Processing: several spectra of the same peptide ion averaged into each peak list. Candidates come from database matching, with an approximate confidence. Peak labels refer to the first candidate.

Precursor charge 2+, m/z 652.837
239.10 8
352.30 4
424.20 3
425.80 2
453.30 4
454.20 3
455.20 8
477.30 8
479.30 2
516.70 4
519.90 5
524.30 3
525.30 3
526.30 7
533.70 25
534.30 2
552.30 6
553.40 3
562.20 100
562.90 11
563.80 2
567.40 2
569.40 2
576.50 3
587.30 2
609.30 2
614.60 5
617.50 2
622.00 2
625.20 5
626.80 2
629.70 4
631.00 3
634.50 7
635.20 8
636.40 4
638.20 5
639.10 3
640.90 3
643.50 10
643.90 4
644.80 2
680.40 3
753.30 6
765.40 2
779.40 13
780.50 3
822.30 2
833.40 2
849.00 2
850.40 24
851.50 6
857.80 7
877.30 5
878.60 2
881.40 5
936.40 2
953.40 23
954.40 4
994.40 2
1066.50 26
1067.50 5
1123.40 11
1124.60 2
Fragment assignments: 239.10 [y2 +GY], 455.20 [y4 +CL], 526.30 [y5 +A], 625.20 [y6 +V], 753.30 [y7 +Q], 881.40 [y8 +Q], 994.40 [y9 +L], 424.20 [b4], 552.30 [b5 +Q], 680.40 [b6 +Q], 779.40 [b7 +V], 850.40 [b8 +A], 953.40 [b9 +C], 1066.50 [b10 +L], 1123.40 [b11 +G], 534.30 [b5-18], 833.40 [b8-17], 936.40 [b9-17], 524.30 [a5], 643.50 [precursor-18(2+)], 780.50 [b7 13C], 851.50 [b8 13C], 954.40 [b9 13C], 1067.50 [b10 13C], 1124.60 [b11 13C]
What it could be:
- NPVLQQVACLGY [99%]
Modified residues: none
Molecular formula: C58H93N15O17S
Calculated mass: 1303.6595 Da
Matched intensity: 42%
Bond coverage: 9 of 11
Taxon: Gallus gallus
Order taken from the database: N1-V3

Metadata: The sample was prepared from Gallus gallus. Fragmentation | CID. Fragment tolerance: 0.5 m/z.